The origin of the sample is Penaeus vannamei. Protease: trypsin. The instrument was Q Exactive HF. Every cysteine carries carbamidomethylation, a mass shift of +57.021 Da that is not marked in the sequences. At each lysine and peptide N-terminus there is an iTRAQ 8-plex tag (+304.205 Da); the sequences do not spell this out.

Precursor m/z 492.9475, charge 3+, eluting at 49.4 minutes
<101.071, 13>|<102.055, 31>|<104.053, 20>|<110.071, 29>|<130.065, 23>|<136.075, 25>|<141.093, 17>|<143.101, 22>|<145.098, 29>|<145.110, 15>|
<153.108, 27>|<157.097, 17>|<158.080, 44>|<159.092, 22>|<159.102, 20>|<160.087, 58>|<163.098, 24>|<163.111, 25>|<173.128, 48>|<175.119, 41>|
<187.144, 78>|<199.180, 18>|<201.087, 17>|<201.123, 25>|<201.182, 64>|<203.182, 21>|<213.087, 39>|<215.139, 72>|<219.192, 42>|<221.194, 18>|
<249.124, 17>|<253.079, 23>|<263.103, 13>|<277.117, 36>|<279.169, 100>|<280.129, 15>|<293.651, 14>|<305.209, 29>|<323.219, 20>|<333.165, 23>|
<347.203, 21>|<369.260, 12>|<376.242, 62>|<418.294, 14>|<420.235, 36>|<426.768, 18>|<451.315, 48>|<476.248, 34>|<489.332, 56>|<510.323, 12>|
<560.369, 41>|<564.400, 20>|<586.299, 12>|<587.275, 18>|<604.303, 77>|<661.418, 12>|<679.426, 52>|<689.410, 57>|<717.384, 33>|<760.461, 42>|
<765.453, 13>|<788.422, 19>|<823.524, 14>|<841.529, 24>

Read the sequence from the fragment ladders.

At charge 3+, a precursor m/z of 492.9475 gives a neutral mass of 1475.821 Da.

y ions read from the C-terminal end; the starting point is water plus a proton (19.018):
y1 175.119: +156.101 = R
y3 347.203: +172.084 = possibly A + T
y4 476.248: +129.045 = E
y5 604.303: +128.055 = Q
y6 717.384: +113.081 = L/I
y7 788.422: +71.038 = A
Last y ion to whole peptide (MH+): 688.41 = an unresolved gap

b ladder from the N-terminus, baseline proton = 1.007:
b1 376.242: +375.235 = A with the terminal +304.21
b2 489.332: +113.090 = L/I
b3 560.369: +71.037 = A
b4 689.410: +129.041 = E
b5 760.461: +71.051 = A

So far the sequence reads ALAEALQE[172.084 Da]R, with masses in place of the unread parts. Mass does not tell L from I, so L stands for either.

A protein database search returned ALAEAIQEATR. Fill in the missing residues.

- AT: calculated 172.085, observed 172.084
Its calculated mass is 1475.825 Da, and the precursor gives 1475.821.

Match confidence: 99%
Peak assignments: imm(Q) at 101.07, imm(E) at 102.06, y1 at 175.12, y5-H2O++ at 293.65, y3 at 347.20, b1 at 376.24, y4 at 476.25, b2 at 489.33, b3 at 560.37, y5-H2O at 586.30, y5-NH3 at 587.28, y5 at 604.30, a4 at 661.42, b4 at 689.41, y6 at 717.38, b5 at 760.46, y7 at 788.42